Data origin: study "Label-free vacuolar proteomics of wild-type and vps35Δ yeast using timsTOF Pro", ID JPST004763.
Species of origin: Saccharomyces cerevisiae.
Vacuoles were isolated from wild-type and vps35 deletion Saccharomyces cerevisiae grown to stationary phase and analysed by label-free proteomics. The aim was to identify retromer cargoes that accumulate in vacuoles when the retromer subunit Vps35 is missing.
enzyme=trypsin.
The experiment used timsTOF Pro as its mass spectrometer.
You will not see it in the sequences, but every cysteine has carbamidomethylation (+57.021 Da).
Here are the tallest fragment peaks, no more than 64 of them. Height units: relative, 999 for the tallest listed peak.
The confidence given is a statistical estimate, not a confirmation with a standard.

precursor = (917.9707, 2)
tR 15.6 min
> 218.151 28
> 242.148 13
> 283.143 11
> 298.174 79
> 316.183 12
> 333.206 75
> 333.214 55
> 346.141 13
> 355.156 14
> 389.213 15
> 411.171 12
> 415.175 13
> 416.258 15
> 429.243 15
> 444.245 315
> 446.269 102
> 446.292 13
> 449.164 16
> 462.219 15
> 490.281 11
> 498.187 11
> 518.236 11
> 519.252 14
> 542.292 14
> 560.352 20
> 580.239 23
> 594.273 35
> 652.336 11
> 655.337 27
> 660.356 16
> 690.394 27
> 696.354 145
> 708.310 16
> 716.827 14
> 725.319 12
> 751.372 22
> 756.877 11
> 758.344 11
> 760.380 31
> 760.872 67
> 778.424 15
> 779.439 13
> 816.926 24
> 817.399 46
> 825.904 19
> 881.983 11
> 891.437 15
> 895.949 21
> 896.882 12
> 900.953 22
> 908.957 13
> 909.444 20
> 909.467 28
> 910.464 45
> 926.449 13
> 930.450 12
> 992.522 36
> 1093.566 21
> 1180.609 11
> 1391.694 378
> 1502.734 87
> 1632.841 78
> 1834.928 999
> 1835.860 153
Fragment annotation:
mz,ion
446.269,y4
690.394,y6 +MI
992.522,y9 +SQS
1093.566,y10 +T
1180.609,y11 +S
1391.694,y13 +PN
696.354,y13^2
760.380,y14^2 +Q
1632.841,y15 +L
816.926,y15^2
316.183,b3 +TTL
444.245,b4 +Q
655.337,b6 +PN
930.450,b9 +STS
429.243,y4-NH3
1502.734,y14-NH3
751.372,y14-H2O^2
298.174,b3-H2O
908.957,precursor-H2O^2
909.467,precursor-NH3^2
1834.928,precursor
242.148,int. LQ
Top candidate: TTLQPNSTSQSMIGTLR - near certain
Calculated mass: 1833.9255 Da
Precursor mass error: +0.8 ppm
Backbone bonds with an ion: 9 of 16
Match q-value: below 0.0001
Protein: Manganese transporter SMF2 (SMF2, P38778)
Location: 39-55
Measured neutral mass: 1833.927 Da